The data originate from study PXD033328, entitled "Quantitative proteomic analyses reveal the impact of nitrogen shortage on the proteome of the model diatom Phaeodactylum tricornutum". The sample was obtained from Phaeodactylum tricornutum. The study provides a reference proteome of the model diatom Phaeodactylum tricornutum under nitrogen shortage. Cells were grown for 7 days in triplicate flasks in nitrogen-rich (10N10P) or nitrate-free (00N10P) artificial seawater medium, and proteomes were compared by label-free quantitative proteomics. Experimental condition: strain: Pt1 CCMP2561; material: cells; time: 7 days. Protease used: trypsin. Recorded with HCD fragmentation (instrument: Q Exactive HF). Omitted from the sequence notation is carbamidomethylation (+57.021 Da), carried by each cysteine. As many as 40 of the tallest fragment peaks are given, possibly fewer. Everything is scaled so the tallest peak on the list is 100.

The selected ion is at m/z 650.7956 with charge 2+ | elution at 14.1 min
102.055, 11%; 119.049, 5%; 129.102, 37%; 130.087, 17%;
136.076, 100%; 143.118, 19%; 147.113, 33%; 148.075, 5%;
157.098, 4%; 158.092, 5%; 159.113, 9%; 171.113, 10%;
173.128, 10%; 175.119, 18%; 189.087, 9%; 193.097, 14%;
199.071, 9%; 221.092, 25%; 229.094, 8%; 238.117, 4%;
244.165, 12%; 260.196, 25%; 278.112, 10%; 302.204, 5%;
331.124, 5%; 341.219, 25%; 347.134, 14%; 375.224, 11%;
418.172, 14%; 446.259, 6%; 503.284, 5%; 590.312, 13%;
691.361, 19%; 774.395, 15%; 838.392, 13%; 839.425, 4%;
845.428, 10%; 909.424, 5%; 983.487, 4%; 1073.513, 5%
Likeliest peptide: YGGNAM(ox)TSQDLK
Assignment confidence: very strong
PTMs: oxidation on M6
Precursor mass error: +0.1 ppm
Share of listed intensity explained: 66%
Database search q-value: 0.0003
Protein: acetylglutamate kinase (PTTT1_LOCUS5746, A0A8J9S0A4)
Position in protein: 66-77
Species: Phaeodactylum tricornutum
Neutral mass: 1299.577 Da
Marked peaks: y1 +K = 147.113, y2 +L = 260.196, y3 +D = 375.224, y4 +Q = 503.284, y5 +S = 590.312, y6 +T = 691.361, y7 +M(ox) = 838.392, y8 +A = 909.424, b2 +YG = 221.092, b3 +G = 278.112, y1-H2O = 129.102, y1-NH3 = 130.087, y7-CH4SO = 774.395, y8-CH4SO = 845.428, y11-CH4SO = 1073.513, a2 = 193.097, internal TS = 189.087, internal GGN = 229.094, internal SQD = 331.124, imm Y = 136.076